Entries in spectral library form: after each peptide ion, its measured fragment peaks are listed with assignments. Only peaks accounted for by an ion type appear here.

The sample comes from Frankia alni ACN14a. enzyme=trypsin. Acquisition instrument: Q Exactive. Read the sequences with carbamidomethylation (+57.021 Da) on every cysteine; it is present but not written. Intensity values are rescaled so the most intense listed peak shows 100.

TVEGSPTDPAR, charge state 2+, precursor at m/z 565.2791
157.096 5 int SP-CO
158.092 2 y1-NH3+
173.128 100 a2+
175.119 15 y1+
185.093 2 int SP
201.123 36 b2+
328.671 11 y6++
343.208 53 y3+
456.211 2 b5-H2O+
559.286 2 y5+
656.338 25 y6+
743.361 6 y7+
800.390 24 y8+
911.415 6 y9-H2O+
929.430 38 y9+
Match probability: 99%

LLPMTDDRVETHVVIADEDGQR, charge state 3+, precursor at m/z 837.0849
175.119 21 y1+
199.180 56 a2+
209.139 8 int HV-CO
227.175 18 b2+
229.100 7 int PM
237.134 27 int HV
360.199 48 y3+
475.225 7 y4+
604.270 24 y5+
704.848 18 b12++
719.296 20 y6+
754.387 14 b13++
761.693 63 y20+++
790.330 50 y7+
862.441 13 y15++
903.417 71 y8+
919.954 11 y16++
1002.485 94 y9+
1019.475 6 y18-NH3++
1027.991 17 y18++
1093.505 17 y19++
1101.550 29 y10+
1133.024 6 y20-H2O++
1142.044 100 y20++
1170.578 8 b10+
1271.638 11 b11+
Match probability: 99%

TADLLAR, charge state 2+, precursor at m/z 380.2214
74.061 30 a1+
86.097 92 L/I immonium
88.040 4 D immonium
112.087 9 R-NH3 immonium
145.097 100 a2+
157.109 3 y1-H2O+
157.134 4 int LA-CO
158.093 9 y1-NH3+
173.092 35 b2+
175.119 51 y1+
185.128 3 int LA
229.128 6 y2-NH3+
246.156 9 y2+
288.119 13 b3+
359.240 16 y3+
472.325 30 y4+
569.342 2 y5-H2O+
587.352 50 y5+
658.389 7 y6+
Match probability: 99%

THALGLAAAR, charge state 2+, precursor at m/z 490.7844
74.061 7 a1+
86.097 34 L/I immonium
110.072 32 H immonium
112.087 12 R-NH3 immonium
158.091 8 y1-NH3+
175.119 45 y1+
211.120 14 a2+
239.114 100 b2+
292.140 7 b3-H2O+
310.151 47 b3+
440.262 22 y9++
501.313 6 y5+
558.336 38 y6+
671.422 48 y7+
742.457 100 y8+
Match probability: 99%

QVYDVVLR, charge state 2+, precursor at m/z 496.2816
72.082 22 V immonium
84.045 7 Q-NH3 immonium
86.097 26 L/I immonium
101.071 10 a1+
112.087 2 R-NH3 immonium
136.076 100 Y immonium
158.092 5 y1-NH3+
175.119 43 y1+
185.165 4 int VL-CO
200.140 58 a2+
210.124 32 b2-H2O+
211.108 6 b2-NH3+
213.161 3 int VL
228.134 10 b2+
251.103 7 int YD-CO
271.177 9 y2-NH3+
279.098 27 int YD
288.203 21 y2+
314.172 3 int DVV
370.244 3 y3-NH3+
373.185 4 b3-H2O+
374.167 4 b3-NH3+
378.167 7 int VYD
387.271 38 y3+
477.236 3 int VYDV
486.340 61 y4+
487.277 55 precursor-H2O++
488.210 7 b4-H2O+
489.201 11 b4-NH3+
587.283 5 b5-H2O+
601.367 57 y5+
686.354 3 b6-H2O+
764.431 86 y6+
863.503 4 y7+
Match probability: 99%